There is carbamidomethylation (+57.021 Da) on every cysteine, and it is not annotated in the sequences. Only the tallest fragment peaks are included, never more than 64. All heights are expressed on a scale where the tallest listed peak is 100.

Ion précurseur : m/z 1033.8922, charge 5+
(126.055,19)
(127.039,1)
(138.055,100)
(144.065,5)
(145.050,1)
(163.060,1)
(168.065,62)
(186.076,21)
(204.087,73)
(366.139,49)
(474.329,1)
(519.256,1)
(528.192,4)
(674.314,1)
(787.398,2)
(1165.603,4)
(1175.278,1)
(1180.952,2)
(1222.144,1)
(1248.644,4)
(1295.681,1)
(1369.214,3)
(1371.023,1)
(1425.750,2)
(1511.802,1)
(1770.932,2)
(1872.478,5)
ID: YLGN[+1622.5816]ATAIFFLPDEGKLQHLENELTHDIITK with an M+2 precursor
Confidence: 90%
Mods: an N-glycan of composition HexNAc4Hex5 on N4 | Chemical formula: C224H352N44O94 | Intensity explained: 93% | Species: Homo sapiens | Neutral mass: 5164.425 Da (M+2 peak) | Residues the ladder does not order: Y1-A5, T6-I8, P12-H19, L20-D27, I28-K31
Interpreted peaks: 138.055 HexNAc fragment oxonium; 144.065 HexNAc fragment oxonium; 168.065 HexNAc-2H2O oxonium; 186.076 HexNAc-H2O oxonium; 204.087 HexNAc oxonium; 366.139 HexHexNAc oxonium; 474.329 y4; 519.256 b5; 528.192 Hex2HexNAc oxonium; 674.314 b7-NH3; 787.398 b8-NH3; 1165.603 y20 2+; 1180.952 Y0 3+; 1222.144 y21 2+; 1248.644 Y1 3+; 1295.681 y22 2+; 1369.214 y23 2+; 1425.750 y12; 1511.802 y26 2+; 1770.932 Y0 2+; 1872.478 Y1 2+

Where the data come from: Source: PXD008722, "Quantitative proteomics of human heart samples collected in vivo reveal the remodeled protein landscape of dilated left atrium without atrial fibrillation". The sample originates from Homo sapiens. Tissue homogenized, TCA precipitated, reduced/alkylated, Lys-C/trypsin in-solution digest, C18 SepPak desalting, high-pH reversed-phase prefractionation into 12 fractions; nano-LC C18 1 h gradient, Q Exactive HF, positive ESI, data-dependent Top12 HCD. Sample details: material: right atrium biopsy; clinical group: mitral valve regurgitation; fraction: 4. Peptides were produced with trypsin as the protease. Fragmentation used: HCD.